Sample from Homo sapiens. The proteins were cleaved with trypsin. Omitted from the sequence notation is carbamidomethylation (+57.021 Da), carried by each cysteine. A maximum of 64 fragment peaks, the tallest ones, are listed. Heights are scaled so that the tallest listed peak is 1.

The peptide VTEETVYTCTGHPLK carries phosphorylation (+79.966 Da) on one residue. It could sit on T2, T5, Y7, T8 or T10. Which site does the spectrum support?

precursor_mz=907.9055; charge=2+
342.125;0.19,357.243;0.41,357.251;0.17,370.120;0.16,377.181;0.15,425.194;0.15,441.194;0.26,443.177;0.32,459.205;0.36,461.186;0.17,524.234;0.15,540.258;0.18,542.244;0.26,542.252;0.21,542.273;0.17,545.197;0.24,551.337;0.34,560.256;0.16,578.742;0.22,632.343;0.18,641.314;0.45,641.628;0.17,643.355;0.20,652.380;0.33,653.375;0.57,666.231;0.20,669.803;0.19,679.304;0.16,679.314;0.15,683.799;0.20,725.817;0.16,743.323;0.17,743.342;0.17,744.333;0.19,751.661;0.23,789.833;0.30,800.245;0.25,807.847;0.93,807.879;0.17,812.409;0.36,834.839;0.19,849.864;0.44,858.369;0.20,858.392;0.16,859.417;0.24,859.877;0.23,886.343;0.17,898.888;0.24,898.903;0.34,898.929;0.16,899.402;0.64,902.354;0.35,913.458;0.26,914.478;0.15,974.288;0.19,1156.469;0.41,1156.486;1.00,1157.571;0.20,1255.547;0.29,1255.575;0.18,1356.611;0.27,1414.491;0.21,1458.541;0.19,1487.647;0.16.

ion(s): b7 at 902.354 and y8 at 913.458 | fits: Y7 | does not fit: T8. When tested against y9^2 at 578.742, y9 at 1156.486 and y10 at 1255.547, the placement at Y7 holds and the placement at T5 does not. Supporting ion data: y6 at 652.380, y7 at 812.409 and b7 at 902.354. Fit: Y7, not T10. Assigned site Y7: VTEETVY[Phospho]TCTGHPLK.

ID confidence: confident
What each peak is: y3 (357.251); b4-18 (441.194); b4 (459.205); internal-TEET (461.186); b5-18 (542.244); internal-TVY[Phospho]T (545.197); y5 (551.337); b5 (560.256); y9^2 (578.742); b6-18 (641.314); y6 (652.380); y11-18^2 (669.803); y12^2 (743.323); y13^2 (807.847); y7 (812.409); b14^2 (834.839); y14-17^2 (849.864); y14^2 (858.369); precursor-18^2 (898.903); precursor-17^2 (899.402); b7 (902.354); y8 (913.458); y9 (1156.486); y10 (1255.547); y11 (1356.611); b12 (1458.541)